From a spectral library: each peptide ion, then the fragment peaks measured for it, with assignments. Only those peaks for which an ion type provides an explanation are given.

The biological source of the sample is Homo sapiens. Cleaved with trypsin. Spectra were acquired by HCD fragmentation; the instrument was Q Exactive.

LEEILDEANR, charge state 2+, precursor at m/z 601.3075
158.092 5 y1-NH3
175.119 31 y1
199.180 8 int IL-CO
201.123 10 int LD-CO
215.139 100 a2
225.123 4 b2-H2O
227.175 5 int IL
229.117 7 int LD
241.080 4 int EE-H2O
243.134 93 b2
245.076 5 int DE
259.092 14 int EE
272.135 7 y2-NH3
289.162 6 y2
354.167 8 b3-H2O
360.199 18 y3
372.176 50 b3
471.234 4 y4-H2O
485.257 5 b4
489.242 49 y4
587.243 4 y5-NH3
604.268 58 y5
700.325 5 y6-NH3
717.352 83 y6
830.436 39 y7
941.464 10 y8-H2O
959.479 67 y8
1070.508 4 y9-H2O
1088.522 15 y9
How sure: 99%

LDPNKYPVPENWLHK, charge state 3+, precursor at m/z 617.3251
110.071 16 imm H
129.102 33 y1-H2O
130.086 16 y1-NH3
136.076 100 imm Y
147.113 26 y1
169.133 12 int PV-CO
197.128 8 int PV
199.108 9 int PE-CO
201.123 38 a2
212.103 18 int PN
227.103 10 int PE
229.117 33 b2
266.161 11 y2-H2O
284.171 23 y2
340.197 22 int PNK
341.148 10 int PEN
397.256 7 y3
406.206 6 b7-NH3 2+
414.716 20 b7 2+
462.240 38 y7 2+
503.262 35 y8-NH3 2+
527.223 8 int PENW
600.316 13 int PNKYP
640.306 7 int PENWL
697.379 12 y5
699.382 18 int PNKYPV
731.372 23 b6
777.366 15 int PENWLH
826.420 8 y6
905.462 8 y7-H2O
923.472 84 y7
1119.595 28 y9
1282.660 7 y10
How sure: 99%